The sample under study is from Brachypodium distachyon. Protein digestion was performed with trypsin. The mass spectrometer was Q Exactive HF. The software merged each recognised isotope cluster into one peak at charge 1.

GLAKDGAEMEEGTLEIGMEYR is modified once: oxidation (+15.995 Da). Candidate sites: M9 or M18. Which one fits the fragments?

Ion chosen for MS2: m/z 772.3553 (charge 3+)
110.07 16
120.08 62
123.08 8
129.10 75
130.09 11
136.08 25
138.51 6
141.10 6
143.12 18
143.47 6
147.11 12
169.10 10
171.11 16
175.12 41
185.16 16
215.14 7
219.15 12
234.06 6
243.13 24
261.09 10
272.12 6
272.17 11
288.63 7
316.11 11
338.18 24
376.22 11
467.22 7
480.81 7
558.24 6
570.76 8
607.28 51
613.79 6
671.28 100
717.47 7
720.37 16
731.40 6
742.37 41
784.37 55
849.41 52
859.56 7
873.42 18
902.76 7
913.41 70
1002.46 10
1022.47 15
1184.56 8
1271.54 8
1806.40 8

The peptide is GLAKDGAEMEEGTLEIGM(ox)EYR; the site is M18. Localization to M18 is in line with y5+ at 671.28, y6+ at 784.37 and y7+ at 913.41; localization to M9 is not.

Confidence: 99%
Ions assigned: 136.08 is imm Y; 143.12 is a2+; 171.11 is b2+; 175.12 is y1+; 215.14 is internal TL; 243.13 is internal LE; 261.09 is internal EM; 316.11 is internal EEG; 338.18 is y2+; 467.22 is y3+; 607.28 is y5-CH4SO+; 671.28 is y5+; 720.37 is y6-CH4SO+; 742.37 is b8+; 784.37 is y6+; 849.41 is y7-CH4SO+; 873.42 is b9+; 913.41 is y7+; 1002.46 is b10+; 1184.56 is y10+